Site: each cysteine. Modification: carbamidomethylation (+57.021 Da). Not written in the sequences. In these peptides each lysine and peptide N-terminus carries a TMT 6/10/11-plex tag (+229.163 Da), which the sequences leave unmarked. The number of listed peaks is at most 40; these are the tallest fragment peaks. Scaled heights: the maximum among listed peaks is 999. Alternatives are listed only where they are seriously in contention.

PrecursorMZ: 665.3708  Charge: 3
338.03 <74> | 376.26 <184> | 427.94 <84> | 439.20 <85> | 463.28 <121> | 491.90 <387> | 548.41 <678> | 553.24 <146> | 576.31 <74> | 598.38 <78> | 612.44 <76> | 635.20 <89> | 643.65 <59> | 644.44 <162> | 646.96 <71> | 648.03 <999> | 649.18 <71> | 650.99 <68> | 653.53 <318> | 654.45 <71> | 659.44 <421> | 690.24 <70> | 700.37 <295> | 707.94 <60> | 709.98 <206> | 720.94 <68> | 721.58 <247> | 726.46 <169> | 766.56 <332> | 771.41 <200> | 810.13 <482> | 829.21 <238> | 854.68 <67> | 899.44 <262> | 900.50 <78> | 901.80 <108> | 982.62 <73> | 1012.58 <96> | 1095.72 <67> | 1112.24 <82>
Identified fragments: b6^2 (427.94) | y3 (439.20) | b7^2 (491.90) | b8^2 (548.41) | y4 (553.24) | b4 (598.38) | b9^2 (612.44) | y10^2 (635.20) | b10^2 (648.03) | precursor-H2O^3 (659.44) | y5 (700.37) | b11^2 (721.58) | b5 (726.46) | y6 (771.41) | b13^2 (829.21) | b6 (854.68) | y7 (899.44) | y7 isotope (900.50) | b7 (982.62) | y8 (1012.58) | b8 (1095.72)
Proposed sequence: LVGVQQQLQAFNTYR - very high, 99%
Calculated monoisotopic mass: 1993.0948 Da
Explained intensity: 64%
Backbone bonds with an ion: 10 of 14
From protein: Spectrin beta chain, non-erythrocytic 1 (SPTBN1, Q01082)
Residues: 334-348
Protein's organism: Homo sapiens
Peptide ends: one end was not made by the enzyme

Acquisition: Biological source: Homo sapiens. Cleavage enzyme: trypsin. MS/MS on Orbitrap Fusion, fragmentation by CID. Expect fragment mass errors of up to 0.5 m/z.